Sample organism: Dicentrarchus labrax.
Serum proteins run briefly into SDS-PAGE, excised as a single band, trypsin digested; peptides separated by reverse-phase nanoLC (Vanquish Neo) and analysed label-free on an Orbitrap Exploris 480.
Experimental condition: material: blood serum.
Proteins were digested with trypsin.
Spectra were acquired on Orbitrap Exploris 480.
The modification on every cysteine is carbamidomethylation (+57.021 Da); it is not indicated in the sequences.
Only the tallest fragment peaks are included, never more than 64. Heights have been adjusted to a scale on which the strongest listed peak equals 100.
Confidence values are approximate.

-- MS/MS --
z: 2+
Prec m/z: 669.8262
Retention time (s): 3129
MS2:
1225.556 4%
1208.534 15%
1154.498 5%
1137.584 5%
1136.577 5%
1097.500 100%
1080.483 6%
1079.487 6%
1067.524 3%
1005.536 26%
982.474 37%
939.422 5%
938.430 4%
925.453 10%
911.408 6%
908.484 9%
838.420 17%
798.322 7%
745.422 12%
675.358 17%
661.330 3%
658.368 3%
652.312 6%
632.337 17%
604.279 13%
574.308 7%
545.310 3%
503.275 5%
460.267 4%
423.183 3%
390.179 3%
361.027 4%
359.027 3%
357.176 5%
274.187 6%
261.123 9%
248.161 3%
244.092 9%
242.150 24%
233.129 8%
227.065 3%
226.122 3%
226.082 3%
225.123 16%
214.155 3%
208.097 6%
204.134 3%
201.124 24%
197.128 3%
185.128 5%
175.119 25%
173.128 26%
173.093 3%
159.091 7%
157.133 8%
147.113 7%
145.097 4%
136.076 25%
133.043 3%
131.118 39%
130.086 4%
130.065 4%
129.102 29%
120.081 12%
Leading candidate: LQDGSYTNWVR (99%)
PTMs: none
Chemical formula: C59H87N17O19
Calculated monoisotopic mass: 1337.6364 Da
Matched intensity: 51%
Bond coverage: 10 of 10
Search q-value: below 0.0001
Precursor neutral mass: 1337.638 Da
Annotation:
136.076 → imm. Y
159.091 → imm. W
175.119 → y1
214.155 → a2
225.123 → b2-17
242.150 → b2
244.092 → int. QD
274.187 → y2
357.176 → b3
460.267 → y3
574.308 → y4
604.279 → y10-18^2
675.358 → y5
838.420 → y6
925.453 → y7
982.474 → y8
1079.487 → y9-18
1080.483 → y9-17
1097.500 → y9
1208.534 → y10-17
1225.556 → y10
Further peaks fit a co-eluting peptide: TVMPYISTTPAR, charge 2, m/z 668.85; its peaks: b2 201.124, y6 632.337, y7 745.422, y8 908.484, y9 1005.536, y10 1136.577